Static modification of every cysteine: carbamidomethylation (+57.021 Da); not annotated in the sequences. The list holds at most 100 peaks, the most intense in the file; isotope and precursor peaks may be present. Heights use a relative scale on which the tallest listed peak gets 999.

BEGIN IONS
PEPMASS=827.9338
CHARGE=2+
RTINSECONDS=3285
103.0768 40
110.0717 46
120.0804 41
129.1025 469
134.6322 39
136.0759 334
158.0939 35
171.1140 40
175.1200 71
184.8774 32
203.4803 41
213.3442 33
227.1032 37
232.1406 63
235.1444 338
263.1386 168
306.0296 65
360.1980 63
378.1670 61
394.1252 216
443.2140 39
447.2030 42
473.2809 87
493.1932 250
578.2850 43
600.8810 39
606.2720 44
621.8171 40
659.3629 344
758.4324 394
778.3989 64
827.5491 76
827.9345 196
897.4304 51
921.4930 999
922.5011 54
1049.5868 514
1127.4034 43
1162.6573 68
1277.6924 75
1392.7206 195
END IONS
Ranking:
* VYDDLKYVWLQGR - 99%
Modifications: none
Elemental formula: C78H115N19O21
Calculated monoisotopic mass: 1653.8515 Da
Precursor error: +0.9 ppm
Cleavages seen: 12 of 12
Species: Homo sapiens
Measured neutral mass: 1653.853 Da
Order not shown by the fragments: none
Ions assigned:
| m/z | ion |
|---|---|
| 136.0759 | Y immonium |
| 158.0939 | y1-NH3 |
| 175.1200 | y1 |
| 232.1406 | y2 |
| 235.1444 | a2 |
| 263.1386 | b2 |
| 360.1980 | y3 |
| 378.1670 | b3 |
| 394.1252 | YDD internal |
| 473.2809 | y4 |
| 493.1932 | b4 |
| 578.2850 | a5 |
| 606.2720 | b5 |
| 659.3629 | y5 |
| 758.4324 | y6 |
| 778.3989 | y12^2+ |
| 827.9345 | p^2+ |
| 897.4304 | b7 |
| 921.4930 | y7 |
| 922.5011 | y7 13C |
| 1049.5868 | y8 |
| 1162.6573 | y9 |
| 1277.6924 | y10 |
| 1392.7206 | y11 |

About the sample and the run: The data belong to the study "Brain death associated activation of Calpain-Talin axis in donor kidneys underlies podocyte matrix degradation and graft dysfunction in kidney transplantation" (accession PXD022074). Sample organism: Homo sapiens. Conditions of this sample: run type: fraction series; material: kidney cortex biopsy, pooled; fraction: gel slice 15. Protease for the digest: trypsin. For these measurements the instrument was Q Exactive HF.